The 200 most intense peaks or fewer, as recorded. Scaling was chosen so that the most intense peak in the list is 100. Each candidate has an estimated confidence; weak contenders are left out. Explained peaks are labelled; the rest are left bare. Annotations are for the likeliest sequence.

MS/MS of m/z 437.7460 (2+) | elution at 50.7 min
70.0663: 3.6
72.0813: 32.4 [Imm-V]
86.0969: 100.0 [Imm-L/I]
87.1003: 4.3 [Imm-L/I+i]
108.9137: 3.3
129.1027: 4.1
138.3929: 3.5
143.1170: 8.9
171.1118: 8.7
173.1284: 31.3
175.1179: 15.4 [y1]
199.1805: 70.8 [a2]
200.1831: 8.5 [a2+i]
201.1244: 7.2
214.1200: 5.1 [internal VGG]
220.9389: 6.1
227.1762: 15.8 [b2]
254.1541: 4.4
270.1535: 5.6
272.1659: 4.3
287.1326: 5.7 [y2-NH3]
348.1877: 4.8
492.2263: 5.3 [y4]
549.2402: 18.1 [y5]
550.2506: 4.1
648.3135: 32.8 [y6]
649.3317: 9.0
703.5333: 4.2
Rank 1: LIVGGMER
Est. probability: 0.95
Backbone bonds with an ion: 4 of 7
From protein: Lysine--tRNA ligase (lysS, Q04LI2)
Location: 241-248
Precursor neutral mass: 873.477 Da
Order taken from the database: G5-E7

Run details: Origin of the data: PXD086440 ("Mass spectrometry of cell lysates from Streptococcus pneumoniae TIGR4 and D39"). Organisms in this study: Streptococcus pneumoniae TIGR4 and Streptococcus pneumoniae D39. Cleavage enzyme: trypsin. Which instrument? Q Exactive HF.